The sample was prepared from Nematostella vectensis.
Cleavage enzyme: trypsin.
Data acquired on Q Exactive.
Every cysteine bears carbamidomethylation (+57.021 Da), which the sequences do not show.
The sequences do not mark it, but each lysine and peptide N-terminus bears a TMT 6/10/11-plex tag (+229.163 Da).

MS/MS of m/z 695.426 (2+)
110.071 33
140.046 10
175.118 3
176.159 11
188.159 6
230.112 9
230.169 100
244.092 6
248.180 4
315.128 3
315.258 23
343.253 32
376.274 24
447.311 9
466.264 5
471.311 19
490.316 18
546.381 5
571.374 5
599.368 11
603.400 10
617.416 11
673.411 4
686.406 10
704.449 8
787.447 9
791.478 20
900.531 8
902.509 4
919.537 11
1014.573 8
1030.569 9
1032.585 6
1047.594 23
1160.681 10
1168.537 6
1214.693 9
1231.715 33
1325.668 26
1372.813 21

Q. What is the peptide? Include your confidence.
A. IQQSTLNK
Confidence: 99%

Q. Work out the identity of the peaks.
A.
ion	m/z
intact tag	230.169
a1	315.258
b1	343.253
y1	376.274
b2	471.311
y2	490.316
a3	571.374
b3	599.368
y3	603.400
b4	686.406
y4	704.449
b5	787.447
y5	791.478
b6	900.531
y6-NH3	902.509
y6	919.537
b7	1014.573
y7-NH3	1030.569
y7	1047.594

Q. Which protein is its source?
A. Cilia- and flagella-associated protein 58 central coiled coil domain-containing protein (NEMVEDRAFT_v1g205020, A7S0S4), residues 84 to 91.

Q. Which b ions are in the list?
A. b1, b2, b3, b4, b5, b6 and b7.

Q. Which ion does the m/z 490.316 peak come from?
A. Ion: y2. m/z: 490.316. Corresponds to the last 2 residues (NK), charge 1+.

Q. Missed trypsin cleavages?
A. Count: 0.